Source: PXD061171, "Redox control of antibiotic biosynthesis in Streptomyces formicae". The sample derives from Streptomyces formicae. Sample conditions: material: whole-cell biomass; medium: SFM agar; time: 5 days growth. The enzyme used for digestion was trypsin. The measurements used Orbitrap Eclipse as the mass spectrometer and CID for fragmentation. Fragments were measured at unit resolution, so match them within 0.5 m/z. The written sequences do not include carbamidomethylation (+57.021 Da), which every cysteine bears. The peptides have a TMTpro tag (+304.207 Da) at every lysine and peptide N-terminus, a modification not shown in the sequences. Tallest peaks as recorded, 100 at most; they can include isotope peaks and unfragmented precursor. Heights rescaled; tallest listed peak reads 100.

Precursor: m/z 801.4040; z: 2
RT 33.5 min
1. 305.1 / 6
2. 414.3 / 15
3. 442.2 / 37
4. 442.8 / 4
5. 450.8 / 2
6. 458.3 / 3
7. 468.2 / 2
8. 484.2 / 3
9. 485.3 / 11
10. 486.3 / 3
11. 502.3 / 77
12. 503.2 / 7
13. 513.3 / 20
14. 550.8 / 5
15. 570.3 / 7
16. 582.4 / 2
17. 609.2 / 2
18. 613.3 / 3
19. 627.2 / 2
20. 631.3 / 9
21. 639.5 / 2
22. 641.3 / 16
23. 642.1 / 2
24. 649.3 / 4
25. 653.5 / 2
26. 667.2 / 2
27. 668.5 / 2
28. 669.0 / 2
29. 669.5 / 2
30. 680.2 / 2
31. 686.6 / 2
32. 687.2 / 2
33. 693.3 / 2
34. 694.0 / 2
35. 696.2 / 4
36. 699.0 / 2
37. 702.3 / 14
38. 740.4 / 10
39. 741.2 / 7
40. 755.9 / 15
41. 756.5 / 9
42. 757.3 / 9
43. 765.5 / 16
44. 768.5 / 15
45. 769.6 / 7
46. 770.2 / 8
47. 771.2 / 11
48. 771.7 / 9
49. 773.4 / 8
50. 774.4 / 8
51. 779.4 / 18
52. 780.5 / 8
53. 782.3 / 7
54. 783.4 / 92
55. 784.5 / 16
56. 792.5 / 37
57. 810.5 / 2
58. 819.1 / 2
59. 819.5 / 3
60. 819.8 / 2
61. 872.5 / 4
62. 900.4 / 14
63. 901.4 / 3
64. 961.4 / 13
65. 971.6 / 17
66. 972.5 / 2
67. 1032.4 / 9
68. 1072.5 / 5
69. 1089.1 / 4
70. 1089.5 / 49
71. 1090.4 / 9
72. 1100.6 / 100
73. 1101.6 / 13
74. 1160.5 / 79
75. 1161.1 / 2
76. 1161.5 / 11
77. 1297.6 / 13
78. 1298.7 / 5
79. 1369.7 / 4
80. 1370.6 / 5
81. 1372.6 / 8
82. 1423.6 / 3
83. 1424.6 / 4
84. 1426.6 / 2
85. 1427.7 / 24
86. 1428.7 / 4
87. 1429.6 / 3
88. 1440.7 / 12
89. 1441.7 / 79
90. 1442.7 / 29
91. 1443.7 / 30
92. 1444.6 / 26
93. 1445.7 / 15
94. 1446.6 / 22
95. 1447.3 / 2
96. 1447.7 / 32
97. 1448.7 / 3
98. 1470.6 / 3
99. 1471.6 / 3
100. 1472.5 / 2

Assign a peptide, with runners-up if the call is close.
HAGACVAEPTER
Posterior probability: 99%

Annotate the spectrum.
a(1) at 414.3 | b(1) at 442.2 | y(4)-H2O at 484.2 | a(2) at 485.3 | y(4) at 502.3 | y(4) 13C at 503.2 | b(2) at 513.3 | b(3) at 570.3 | y(5) at 631.3 | b(4) at 641.3 | b(4) 13C at 642.1 | y(6) at 702.3 | a(5) at 773.4 | b(5)-H2O at 783.4 | b(5)-H2O 13C at 784.5 | prec-H2O²⁺ at 792.5 | a(6) at 872.5 | b(6) at 900.4 | b(6) 13C at 901.4 | y(8) at 961.4 | b(7) at 971.6 | b(7) 13C at 972.5 | y(9) at 1032.4 | y(10) at 1089.5 | y(10) 13C at 1090.4 | b(8) at 1100.6 | b(8) 13C at 1101.6 | y(11) at 1160.5 | b(10) at 1298.7 | b(11) at 1427.7 | b(11) 13C at 1428.7

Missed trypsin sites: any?
The peptide contains none.

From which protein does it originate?
Transcriptional regulator, GntR family (KY5_5976, A0A291QHN9), residues 61 to 72.

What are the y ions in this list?
y4, y5, y6, y8, y9, y10 and y11.